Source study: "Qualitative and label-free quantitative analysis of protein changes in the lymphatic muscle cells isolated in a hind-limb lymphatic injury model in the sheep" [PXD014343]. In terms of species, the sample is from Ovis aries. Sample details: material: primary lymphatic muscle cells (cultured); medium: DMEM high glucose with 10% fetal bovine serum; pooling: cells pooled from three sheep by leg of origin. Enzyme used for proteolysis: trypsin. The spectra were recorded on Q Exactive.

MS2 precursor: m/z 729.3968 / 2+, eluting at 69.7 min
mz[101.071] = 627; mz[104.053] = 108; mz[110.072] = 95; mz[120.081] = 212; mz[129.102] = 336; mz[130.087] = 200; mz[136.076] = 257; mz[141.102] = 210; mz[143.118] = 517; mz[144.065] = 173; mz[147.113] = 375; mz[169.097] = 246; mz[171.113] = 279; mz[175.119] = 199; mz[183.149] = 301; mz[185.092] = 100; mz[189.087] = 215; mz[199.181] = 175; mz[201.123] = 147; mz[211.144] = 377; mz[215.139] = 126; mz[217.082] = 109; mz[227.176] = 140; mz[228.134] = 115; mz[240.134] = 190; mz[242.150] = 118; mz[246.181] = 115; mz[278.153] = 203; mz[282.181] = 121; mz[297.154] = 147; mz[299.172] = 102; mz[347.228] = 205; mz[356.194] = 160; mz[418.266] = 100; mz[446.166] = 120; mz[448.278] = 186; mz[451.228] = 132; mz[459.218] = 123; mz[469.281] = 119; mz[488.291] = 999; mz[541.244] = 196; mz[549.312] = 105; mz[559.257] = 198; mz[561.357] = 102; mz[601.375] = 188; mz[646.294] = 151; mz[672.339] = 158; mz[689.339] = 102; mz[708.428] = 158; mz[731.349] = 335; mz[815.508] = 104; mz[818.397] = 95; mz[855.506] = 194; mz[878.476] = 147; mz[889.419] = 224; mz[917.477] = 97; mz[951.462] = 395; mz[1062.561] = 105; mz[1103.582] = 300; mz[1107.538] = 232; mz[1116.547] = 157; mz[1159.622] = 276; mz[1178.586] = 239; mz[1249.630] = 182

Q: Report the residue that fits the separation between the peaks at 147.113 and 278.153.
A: It works out to 131.040, which fits methionine (M) (residue mass 131.040).

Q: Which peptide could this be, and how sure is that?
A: {"GLQPSC(+57.02)TIIPLMK": 0.99}

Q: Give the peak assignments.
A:
147.113 y1 +K
278.153 y2 +M
488.291 y4 +PL
601.375 y5 +I
815.508 y7 +TI
1062.561 y9 +SC(+57.02)
1159.622 y10 +P
171.113 b2 +GL
299.172 b3 +Q
129.102 y1-18
130.087 y1-17
143.118 a2
559.257 int. PSC(+57.02)TI
672.339 int. PSC(+57.02)TII
101.071 Imm-Q
104.053 Imm-M

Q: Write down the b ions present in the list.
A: b2 and b3.

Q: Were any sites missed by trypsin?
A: Count: 0.

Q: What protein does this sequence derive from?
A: Fatty acid synthase (FASN, A0AC11CTH7), residues 783 to 795; it is shared, with other genes numbering 2.